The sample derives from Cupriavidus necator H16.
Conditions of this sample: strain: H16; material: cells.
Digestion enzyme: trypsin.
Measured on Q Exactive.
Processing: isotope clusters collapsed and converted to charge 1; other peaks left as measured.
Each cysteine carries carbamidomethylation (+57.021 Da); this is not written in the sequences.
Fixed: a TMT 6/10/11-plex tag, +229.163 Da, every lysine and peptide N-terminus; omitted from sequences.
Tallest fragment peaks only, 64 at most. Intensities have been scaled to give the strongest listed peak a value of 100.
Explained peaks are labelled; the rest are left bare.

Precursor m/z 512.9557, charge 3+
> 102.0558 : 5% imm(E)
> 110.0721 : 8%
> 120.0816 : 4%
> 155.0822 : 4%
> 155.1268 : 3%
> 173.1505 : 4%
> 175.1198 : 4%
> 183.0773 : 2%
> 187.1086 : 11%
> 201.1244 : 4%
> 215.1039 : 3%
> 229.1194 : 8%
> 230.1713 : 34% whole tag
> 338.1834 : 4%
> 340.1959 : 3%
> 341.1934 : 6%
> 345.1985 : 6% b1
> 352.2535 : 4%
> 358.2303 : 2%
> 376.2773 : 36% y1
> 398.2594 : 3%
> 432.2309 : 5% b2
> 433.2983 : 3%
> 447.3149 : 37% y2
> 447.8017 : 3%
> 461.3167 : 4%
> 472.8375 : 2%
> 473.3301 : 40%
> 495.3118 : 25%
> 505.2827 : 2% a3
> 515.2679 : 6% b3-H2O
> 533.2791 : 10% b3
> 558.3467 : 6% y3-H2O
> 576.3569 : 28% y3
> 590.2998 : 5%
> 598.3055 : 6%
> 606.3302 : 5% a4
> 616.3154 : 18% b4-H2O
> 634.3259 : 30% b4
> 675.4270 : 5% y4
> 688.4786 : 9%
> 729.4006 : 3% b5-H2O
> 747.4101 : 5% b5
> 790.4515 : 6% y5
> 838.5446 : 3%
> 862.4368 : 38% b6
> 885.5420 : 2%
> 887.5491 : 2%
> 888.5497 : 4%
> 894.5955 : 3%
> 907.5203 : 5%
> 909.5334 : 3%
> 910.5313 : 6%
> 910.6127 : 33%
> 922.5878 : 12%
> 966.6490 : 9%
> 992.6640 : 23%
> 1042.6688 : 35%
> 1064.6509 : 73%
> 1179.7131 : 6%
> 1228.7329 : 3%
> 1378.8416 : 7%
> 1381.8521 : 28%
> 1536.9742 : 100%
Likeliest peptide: DSTTIDVEAK
Match probability: 99%
Modified residues: only the fixed ones
Theoretical neutral mass: 1535.8448 Da
Mass error: +0.3 ppm
Bond coverage: 9 of 9